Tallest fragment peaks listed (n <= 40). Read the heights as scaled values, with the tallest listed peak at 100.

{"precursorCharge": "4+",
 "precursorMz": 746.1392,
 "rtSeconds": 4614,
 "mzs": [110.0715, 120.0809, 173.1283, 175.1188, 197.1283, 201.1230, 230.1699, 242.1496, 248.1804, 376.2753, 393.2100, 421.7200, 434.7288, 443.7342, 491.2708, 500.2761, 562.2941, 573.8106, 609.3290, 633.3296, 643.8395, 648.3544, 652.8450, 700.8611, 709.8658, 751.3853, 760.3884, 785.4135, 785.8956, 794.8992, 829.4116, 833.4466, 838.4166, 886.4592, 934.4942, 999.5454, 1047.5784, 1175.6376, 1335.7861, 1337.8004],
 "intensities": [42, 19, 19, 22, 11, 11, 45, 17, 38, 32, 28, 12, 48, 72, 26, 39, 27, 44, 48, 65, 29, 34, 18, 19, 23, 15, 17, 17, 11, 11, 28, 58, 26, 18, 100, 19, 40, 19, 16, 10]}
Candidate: [+229.1629]-FAAEHTIFASNTSSLQITSIANATTR
P(correct): 99%
PTMs: a TMT 6/10/11-plex tag on the N-terminus | Formula: C127[13C]4H210N35[15N]O43 | Calculated monoisotopic mass: 2980.5457 Da | Cleavages seen: 16 of 25 | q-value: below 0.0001 | Order not fixed by the main ion series: F1-E4, S13-L15, S19-I20, N22-T25
Ion assignments:
m/z 110.0715: H immonium
m/z 120.0809: F immonium
m/z 173.1283: int SL-CO
m/z 175.1188: y(1)+
m/z 201.1230: int SL
m/z 230.1699: whole tag
m/z 242.1496: int LQ
m/z 393.2100: b(5)++
m/z 434.7288: b(6)-H2O++
m/z 443.7342: b(6)++
m/z 491.2708: b(7)-H2O++
m/z 500.2761: b(7)++
m/z 562.2941: y(5)+
m/z 573.8106: b(8)++
m/z 609.3290: b(9)++
m/z 633.3296: y(6)+
m/z 643.8395: b(10)-H2O++
m/z 648.3544: b(4)+
m/z 652.8450: b(10)++
m/z 700.8611: b(11)-H2O++
m/z 709.8658: b(11)++
m/z 751.3853: b(12)-H2O++
m/z 760.3884: b(12)++
m/z 785.4135: b(5)+
m/z 794.8992: b(13)-H2O++
m/z 833.4466: y(8)+
m/z 838.4166: b(14)-H2O++
m/z 886.4592: b(6)+
m/z 934.4942: y(9)+
m/z 999.5454: b(7)+
m/z 1047.5784: y(10)+
m/z 1175.6376: y(11)+

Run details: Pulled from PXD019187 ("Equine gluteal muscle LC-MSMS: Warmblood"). Organism(s): Equus caballus. Protein digestion was performed with trypsin. Recorded on Q Exactive HF.